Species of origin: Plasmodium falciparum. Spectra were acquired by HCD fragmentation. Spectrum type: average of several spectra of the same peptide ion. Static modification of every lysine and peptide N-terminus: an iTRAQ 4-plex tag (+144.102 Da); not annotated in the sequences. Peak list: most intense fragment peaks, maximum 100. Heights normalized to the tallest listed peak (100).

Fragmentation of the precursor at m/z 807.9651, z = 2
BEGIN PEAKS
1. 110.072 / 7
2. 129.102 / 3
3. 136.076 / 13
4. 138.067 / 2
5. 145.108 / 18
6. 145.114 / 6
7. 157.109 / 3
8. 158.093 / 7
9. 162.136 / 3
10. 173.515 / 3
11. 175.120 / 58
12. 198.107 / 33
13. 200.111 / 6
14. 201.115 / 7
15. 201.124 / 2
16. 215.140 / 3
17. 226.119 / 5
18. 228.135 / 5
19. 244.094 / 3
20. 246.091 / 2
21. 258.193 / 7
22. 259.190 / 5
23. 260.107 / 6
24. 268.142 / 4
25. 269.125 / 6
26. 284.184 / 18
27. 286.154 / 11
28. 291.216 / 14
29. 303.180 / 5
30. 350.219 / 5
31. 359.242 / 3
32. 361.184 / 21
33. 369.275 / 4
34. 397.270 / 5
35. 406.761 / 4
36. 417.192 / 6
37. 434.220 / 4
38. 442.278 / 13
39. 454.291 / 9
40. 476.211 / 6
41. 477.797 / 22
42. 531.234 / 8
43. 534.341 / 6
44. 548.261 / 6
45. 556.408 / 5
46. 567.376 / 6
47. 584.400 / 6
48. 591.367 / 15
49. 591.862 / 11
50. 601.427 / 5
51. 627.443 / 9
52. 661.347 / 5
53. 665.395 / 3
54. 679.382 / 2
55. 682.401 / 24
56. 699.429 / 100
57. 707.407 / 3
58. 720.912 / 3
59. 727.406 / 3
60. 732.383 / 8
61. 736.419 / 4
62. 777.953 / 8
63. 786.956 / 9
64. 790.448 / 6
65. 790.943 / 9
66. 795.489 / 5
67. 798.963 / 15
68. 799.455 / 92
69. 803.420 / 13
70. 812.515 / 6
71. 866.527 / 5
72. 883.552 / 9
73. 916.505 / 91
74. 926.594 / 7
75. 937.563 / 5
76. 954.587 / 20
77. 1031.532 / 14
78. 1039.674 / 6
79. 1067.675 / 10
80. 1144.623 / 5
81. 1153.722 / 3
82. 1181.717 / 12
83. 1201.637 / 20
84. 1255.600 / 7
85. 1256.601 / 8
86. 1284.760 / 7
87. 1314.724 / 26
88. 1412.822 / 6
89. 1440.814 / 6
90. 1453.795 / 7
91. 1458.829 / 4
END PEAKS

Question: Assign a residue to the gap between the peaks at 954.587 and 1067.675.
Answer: The gap comes to 113.088. The residue that fits is leucine or isoleucine (L/I), residue mass 113.084.

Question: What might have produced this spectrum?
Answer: RIGLDLAALNMQR, 99%

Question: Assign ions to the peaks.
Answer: 699.43 b5+, 799.46 parent-NH3++, 916.51 y8+, 175.12 y1+, 1314.72 y12+, 682.40 b5-NH3+, 477.80 b8++, 954.59 b8+, 1201.64 y11+, 145.11 cleaved tag, 798.96 parent-H2O++, 591.37 b10++, 1031.53 y9+, 442.28 b7++, 803.42 y7+, 1181.72 b10+, 286.15 y2-NH3+, 591.86 b10++ M+1, 1067.68 b9+, 454.29 b3-NH3+, 883.55 b7+, 732.38 y6+, 531.23 y4-NH3+, 158.09 y1-NH3+, 926.59 a8+, 567.38 b4-NH3+, 1039.67 a9+, 548.26 y4+, 534.34 b9++, 584.40 b4+, 1440.81 b12+, 260.11 internal-MQ, 417.19 y3-NH3+, 812.52 b6+, 1412.82 a12+, 937.56 b8-NH3+, 228.14 internal-LN, 795.49 b6-NH3+, 1144.62 y10+, 397.27 b2-NH3+, 866.53 b7-NH3+, 303.18 y2+, 661.35 y5+, 556.41 a4+, 434.22 y3+, 406.76 b6++, 720.91 b12++, 157.11 y1-H2O+, 1153.72 a10+, 246.09 internal-NM

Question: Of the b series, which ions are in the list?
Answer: b4, b5, b6, b7, b8, b9, b10 and b12.

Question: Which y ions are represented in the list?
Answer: y1, y2, y3, y4, y5, y6, y7, y8, y9, y10, y11 and y12.

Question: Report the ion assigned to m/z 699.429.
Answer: The ion at m/z 699.429 is b5+, corresponding to the first 5 residues (RIGLD), charge 1+.